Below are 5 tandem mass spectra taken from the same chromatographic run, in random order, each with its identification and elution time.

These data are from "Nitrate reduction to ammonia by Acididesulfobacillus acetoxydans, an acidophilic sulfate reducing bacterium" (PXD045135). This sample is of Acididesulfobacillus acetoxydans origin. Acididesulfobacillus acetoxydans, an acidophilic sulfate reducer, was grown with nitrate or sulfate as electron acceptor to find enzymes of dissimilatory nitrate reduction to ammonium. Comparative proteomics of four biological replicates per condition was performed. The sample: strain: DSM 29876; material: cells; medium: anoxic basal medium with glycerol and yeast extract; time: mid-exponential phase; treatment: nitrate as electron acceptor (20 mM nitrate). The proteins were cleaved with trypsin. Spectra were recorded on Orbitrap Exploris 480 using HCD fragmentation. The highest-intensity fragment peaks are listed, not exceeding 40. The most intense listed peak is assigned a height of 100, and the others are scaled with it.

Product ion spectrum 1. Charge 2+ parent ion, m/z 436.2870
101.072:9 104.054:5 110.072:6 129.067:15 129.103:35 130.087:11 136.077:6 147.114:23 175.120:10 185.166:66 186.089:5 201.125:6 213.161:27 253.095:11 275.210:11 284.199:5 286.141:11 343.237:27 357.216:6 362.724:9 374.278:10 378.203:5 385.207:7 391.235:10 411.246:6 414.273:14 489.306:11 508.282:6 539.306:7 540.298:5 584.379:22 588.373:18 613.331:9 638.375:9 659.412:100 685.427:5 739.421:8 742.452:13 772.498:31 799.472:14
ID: VLAVDVKK [99%]
Explained peaks: 147.114 = y1, 275.210 = y2, 374.278 = y3, 489.306 = y4, 588.373 = y5, 659.412 = y6, 772.498 = y7, 213.161 = b2, 284.199 = b3, 129.103 = y1-18, 130.087 = y1-17, 185.166 = a2, 286.141 = internal-AVD, 385.207 = internal-AVDV
Eluted at 8.6 min

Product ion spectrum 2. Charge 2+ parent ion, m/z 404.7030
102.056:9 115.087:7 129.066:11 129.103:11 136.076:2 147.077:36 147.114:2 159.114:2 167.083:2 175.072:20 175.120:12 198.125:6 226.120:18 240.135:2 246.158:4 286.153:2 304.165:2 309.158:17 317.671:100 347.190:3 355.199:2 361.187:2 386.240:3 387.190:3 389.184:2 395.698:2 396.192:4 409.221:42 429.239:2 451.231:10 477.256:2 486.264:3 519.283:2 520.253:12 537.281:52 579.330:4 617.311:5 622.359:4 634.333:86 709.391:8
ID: SSPQYAR [99%]
Explained peaks: 175.120 = y1, 246.158 = y2, 409.221 = y3, 537.281 = y4, 634.333 = y5, 317.671 = y5^2, 361.187 = y6^2, 175.072 = b2, 520.253 = y4-17, 617.311 = y5-17, 309.158 = y5-17^2, 147.077 = a2, 395.698 = precursor-18^2, 396.192 = precursor-17^2, 198.125 = internal-PQ-28, 226.120 = internal-PQ, 389.184 = internal-PQY, 136.076 = imm Y
Eluted at 5.4 min

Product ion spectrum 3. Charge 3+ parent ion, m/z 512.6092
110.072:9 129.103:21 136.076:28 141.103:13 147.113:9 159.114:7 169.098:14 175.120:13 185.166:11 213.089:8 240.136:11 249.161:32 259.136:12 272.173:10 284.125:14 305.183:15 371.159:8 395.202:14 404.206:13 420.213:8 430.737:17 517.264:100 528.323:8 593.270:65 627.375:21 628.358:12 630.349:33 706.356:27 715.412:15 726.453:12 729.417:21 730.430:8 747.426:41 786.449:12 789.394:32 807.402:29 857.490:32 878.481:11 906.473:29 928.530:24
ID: RTYGDLTVIPDASK [99%]
Explained peaks: 147.113 = y1, 305.183 = y3, 420.213 = y4, 517.264 = y5, 259.136 = y5^2, 630.349 = y6, 729.417 = y7, 593.270 = b5, 706.356 = b6, 807.402 = b7, 404.206 = b7^2, 906.473 = b8, 129.103 = y1-18, 789.394 = b7-18, 395.202 = b7-18^2, 878.481 = a8, 213.089 = internal-PD, 284.125 = internal-PDA, 371.159 = internal-PDAS, 136.076 = imm Y
Eluted at 20.4 min

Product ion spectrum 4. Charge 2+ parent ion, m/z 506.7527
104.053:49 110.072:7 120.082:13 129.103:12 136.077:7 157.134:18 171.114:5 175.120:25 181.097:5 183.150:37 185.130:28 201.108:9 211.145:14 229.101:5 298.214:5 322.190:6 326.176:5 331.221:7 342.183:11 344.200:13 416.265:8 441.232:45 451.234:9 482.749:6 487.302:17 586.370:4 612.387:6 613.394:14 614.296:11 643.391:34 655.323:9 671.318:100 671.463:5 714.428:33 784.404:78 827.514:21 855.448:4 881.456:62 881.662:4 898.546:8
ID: MPLGYFER [99%]
Explained peaks: 175.120 = y1, 451.234 = y3, 614.296 = y4, 671.318 = y5, 784.404 = y6, 881.456 = y7, 441.232 = y7^2, 229.101 = b2, 342.183 = b3, 201.108 = a2, 171.114 = internal-LG, 183.150 = internal-PL-28, 211.145 = internal-PL, 104.053 = imm M, 120.082 = imm F, 136.077 = imm Y
Further peaks fit a co-eluting peptide: IALAGVAGLAR [z=2] - 185.130 = b2, 298.214 = b3, 416.265 = y4, 487.302 = y5, 586.370 = y6, 643.391 = y7, 714.428 = y8, 827.514 = y9, 898.546 = y10
Eluted at 25.6 min

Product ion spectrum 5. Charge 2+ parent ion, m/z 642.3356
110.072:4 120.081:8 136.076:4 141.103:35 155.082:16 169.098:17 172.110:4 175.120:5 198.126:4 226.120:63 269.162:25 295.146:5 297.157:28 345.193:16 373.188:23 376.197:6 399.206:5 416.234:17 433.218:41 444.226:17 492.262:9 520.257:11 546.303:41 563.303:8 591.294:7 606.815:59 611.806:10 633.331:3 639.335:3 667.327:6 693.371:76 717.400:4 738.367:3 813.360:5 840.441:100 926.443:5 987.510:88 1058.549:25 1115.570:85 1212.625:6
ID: APGAFFFLGGGSR [99%]
Explained peaks: 175.120 = y1, 376.197 = y4, 433.218 = y5, 546.303 = y6, 693.371 = y7, 840.441 = y8, 987.510 = y9, 1058.549 = y10, 1115.570 = y11, 1212.625 = y12, 606.815 = y12^2, 169.098 = b2, 226.120 = b3, 297.157 = b4, 444.226 = b5, 591.294 = b6, 738.367 = b7, 141.103 = a2, 198.126 = a3, 269.162 = a4, 416.234 = a5, 563.303 = a6, 633.331 = precursor-18^2, 155.082 = internal-PG, 295.146 = internal-FF, 373.188 = internal-PGAF, 520.257 = internal-PGAFF, 667.327 = internal-PGAFFF, 120.081 = imm F
Eluted at 36.1 min